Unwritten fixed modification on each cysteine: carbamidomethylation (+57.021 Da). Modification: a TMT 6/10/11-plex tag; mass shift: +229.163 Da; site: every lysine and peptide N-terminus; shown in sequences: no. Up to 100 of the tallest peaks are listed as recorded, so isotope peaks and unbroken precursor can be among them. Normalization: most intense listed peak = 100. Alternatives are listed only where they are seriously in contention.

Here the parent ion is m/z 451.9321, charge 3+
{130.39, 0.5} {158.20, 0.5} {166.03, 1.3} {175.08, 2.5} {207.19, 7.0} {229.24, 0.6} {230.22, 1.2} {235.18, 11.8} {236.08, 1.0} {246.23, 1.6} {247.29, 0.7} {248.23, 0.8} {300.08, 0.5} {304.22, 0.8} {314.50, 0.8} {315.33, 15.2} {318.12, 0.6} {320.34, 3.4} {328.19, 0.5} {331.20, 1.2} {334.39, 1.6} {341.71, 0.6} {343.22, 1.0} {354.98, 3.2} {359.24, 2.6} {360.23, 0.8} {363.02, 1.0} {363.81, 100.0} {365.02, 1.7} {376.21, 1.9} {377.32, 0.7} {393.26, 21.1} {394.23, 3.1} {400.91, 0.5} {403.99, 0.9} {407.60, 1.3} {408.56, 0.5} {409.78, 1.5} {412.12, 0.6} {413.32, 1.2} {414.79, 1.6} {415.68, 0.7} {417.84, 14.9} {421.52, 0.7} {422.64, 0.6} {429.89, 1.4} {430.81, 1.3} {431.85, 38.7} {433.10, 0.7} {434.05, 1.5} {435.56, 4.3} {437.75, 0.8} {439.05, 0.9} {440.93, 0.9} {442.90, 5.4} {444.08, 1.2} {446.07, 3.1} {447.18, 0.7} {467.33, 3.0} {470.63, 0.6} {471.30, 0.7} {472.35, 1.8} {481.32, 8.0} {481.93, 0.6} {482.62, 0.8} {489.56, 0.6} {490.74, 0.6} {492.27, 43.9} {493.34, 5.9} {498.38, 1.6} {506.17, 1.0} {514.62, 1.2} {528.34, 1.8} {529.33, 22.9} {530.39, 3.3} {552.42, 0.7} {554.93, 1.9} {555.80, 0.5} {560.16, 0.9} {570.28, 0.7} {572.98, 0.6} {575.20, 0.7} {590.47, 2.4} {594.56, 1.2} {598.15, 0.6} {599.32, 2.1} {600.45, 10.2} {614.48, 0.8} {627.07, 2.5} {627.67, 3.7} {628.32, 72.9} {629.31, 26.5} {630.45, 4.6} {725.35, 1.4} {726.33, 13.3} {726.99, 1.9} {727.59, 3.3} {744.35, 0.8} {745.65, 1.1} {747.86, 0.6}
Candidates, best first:
1) EIGVPHVFAR: 99%
Elemental formula: C60[13C]4H101N16[15N]O15 | Theoretical neutral mass: 1352.7768 Da | Backbone bonds with an ion: 7 of 9
Fragment ions: [(175.08, "y1"), (315.33, "y5++"), (359.24, "b1"), (360.23, "b1 isotope"), (363.81, "y6++"), (393.26, "y3"), (394.23, "y3 isotope"), (431.85, "b6++"), (481.32, "b7++"), (492.27, "y4"), (493.34, "y4 isotope"), (529.33, "b3"), (530.39, "b3 isotope"), (590.47, "b9++"), (600.45, "a4"), (628.32, "b4"), (726.33, "y6")]

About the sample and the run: organism=Paratrimastix pyriformis. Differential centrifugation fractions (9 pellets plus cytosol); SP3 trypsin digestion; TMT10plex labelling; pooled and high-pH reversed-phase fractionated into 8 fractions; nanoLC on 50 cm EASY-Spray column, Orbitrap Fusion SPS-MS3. Experimental condition: material: cells; tmt channels: differential centrifugation subcellular fractions (LOPIT). Proteolytic enzyme: trypsin. Precursors were fragmented using CID; instrument: Orbitrap Fusion. Fragments were measured at unit resolution, so match them within 0.5 m/z.